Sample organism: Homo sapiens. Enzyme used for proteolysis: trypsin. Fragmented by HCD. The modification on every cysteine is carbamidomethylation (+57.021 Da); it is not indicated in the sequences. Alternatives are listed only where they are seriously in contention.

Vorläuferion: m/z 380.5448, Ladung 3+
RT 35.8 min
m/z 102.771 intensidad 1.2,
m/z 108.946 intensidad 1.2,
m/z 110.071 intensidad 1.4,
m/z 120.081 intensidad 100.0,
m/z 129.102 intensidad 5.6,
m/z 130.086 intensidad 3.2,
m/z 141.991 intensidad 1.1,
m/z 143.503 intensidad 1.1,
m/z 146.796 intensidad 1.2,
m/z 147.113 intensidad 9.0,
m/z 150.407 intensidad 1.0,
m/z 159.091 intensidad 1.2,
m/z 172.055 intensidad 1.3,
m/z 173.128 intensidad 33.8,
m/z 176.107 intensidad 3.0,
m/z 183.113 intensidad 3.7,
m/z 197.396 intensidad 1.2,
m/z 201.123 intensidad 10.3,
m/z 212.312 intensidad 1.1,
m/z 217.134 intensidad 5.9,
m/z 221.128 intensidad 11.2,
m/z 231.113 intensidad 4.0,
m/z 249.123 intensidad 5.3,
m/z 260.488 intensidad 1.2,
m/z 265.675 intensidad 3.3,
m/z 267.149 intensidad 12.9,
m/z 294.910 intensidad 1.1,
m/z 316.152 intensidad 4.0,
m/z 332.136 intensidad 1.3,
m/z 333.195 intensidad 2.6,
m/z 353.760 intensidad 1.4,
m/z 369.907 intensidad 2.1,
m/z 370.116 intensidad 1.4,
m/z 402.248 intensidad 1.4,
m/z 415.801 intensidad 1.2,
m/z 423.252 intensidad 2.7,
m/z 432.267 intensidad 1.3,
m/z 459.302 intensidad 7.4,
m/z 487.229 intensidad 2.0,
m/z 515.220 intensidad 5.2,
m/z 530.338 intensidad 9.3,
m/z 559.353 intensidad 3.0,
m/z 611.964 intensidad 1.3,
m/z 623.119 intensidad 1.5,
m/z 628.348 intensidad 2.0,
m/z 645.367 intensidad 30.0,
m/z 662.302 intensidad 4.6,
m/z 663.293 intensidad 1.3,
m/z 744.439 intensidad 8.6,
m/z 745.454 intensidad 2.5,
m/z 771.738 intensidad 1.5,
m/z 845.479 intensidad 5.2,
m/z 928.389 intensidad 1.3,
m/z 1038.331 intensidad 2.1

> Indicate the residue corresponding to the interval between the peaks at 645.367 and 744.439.
The separation is 99.072, consistent with valine (V) at residue mass 99.068.

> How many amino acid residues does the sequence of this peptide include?
Residues: 10.

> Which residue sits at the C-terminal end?
K = lysine.

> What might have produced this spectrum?
- FFTVDAGVRK: very high

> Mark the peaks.
Imm-F: 120.081
internal-TV-CO: 173.128
y6: 645.367
a2: 267.149
internal-FT-CO: 221.128
internal-TV: 201.123
y5: 530.338
y1: 147.113
y7: 744.439
y4: 459.302
y1-H2O: 129.102
internal-FT: 249.123
y8: 845.479
internal-TVD: 316.152
internal-FT-H2O: 231.113
internal-TV-H2O: 183.113
y5^2+: 265.675
y1-NH3: 130.086
y8^2+: 423.252
y6-NH3: 628.348